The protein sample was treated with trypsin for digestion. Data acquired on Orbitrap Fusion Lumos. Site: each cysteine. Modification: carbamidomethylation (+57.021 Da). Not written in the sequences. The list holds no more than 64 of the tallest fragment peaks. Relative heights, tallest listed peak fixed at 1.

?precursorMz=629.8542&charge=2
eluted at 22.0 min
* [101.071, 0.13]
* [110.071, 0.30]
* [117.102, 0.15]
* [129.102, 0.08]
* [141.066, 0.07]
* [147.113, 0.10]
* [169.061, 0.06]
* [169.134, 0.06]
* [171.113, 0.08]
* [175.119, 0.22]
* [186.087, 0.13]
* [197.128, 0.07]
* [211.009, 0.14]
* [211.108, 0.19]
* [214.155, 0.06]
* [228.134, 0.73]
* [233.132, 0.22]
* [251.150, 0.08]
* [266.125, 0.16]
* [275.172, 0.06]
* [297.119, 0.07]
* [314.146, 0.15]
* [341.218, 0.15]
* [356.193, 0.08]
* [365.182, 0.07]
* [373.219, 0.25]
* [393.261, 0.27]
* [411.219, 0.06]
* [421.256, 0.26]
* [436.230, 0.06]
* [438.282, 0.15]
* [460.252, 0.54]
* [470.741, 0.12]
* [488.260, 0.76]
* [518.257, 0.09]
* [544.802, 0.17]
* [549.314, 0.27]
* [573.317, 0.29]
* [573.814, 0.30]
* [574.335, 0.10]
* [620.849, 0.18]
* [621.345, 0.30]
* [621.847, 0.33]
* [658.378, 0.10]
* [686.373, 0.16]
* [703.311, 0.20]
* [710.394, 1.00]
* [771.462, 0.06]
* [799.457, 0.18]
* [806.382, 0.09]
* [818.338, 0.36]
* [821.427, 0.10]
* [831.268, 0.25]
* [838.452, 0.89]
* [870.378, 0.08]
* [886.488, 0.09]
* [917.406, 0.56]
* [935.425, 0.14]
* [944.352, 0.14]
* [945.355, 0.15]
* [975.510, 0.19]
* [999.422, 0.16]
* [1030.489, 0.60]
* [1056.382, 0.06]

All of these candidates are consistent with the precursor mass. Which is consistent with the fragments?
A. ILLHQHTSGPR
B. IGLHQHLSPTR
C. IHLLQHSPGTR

B - IGLHQHLSPTR. The b and y ion matches total 2 for A, 15 for B and 3 for C.

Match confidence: near certain, 99%
Peaks accounted for: 101.07 Q immonium, 110.07 H immonium, 171.11 b2, 175.12 y1, 251.15 internal-LH, 266.13 internal-HQ, 356.19 y3-17, 373.22 y3, 393.26 a4, 411.22 y7-17^2, 421.26 b4, 436.23 internal-GLHQ, 460.25 y4, 488.26 y8^2, 544.80 y9^2, 549.31 b5, 573.32 y10^2, 573.81 y10^2 M+1, 620.85 p-18^2, 621.35 p-17^2, 621.85 p-17^2 M+1, 658.38 a6, 686.37 b6, 710.39 y6, 771.46 a7, 799.46 b7, 821.43 y7-17, 838.45 y7, 886.49 b8, 975.51 y8
Further peaks fit a co-eluting peptide: VQIVDNNNGER [z=2] - 228.13 b2, 341.22 b3, 703.31 y6, 818.34 y7, 917.41 y8, 1030.49 y9